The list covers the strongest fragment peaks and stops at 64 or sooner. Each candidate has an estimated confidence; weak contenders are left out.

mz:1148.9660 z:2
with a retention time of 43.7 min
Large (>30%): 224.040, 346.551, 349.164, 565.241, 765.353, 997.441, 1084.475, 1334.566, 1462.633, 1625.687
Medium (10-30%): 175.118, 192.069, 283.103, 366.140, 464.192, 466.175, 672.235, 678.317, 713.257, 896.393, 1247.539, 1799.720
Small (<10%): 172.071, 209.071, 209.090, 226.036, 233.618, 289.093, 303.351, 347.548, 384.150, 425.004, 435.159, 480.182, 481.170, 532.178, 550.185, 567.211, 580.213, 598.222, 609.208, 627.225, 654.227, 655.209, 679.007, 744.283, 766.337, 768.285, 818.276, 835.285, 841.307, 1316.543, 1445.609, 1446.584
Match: NGQ(-17.03)TNC(+71.04)YQSYSTMSITDC(+71.04)R
Posterior probability: 55%
Other possibilities: N(-17.03)GQTNC(+71.04)YQSYSTMSITDC(+71.04)R - 20%
What each peak is for the leading candidate:
mz,ion
172.07,b2
175.12,y1
283.10,b3
349.16,y2
366.14,b4-H2O
384.15,b4
464.19,y3
466.18,internal-C(+71.04)YQ
480.18,b5-H2O
481.17,b5-NH3
565.24,y4
580.21,internal-NC(+71.04)YQ
654.23,b6-H2O
655.21,b6-NH3
672.24,b6
678.32,y5
765.35,y6
818.28,b7-NH3
896.39,y7
997.44,y8
1084.48,y9
1247.54,y10
1334.57,y11
1445.61,y12-NH3
1462.63,y12
1625.69,y13
1799.72,y14

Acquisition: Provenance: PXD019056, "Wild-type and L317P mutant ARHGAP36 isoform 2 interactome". organism=Mus musculus. Digested with trypsin.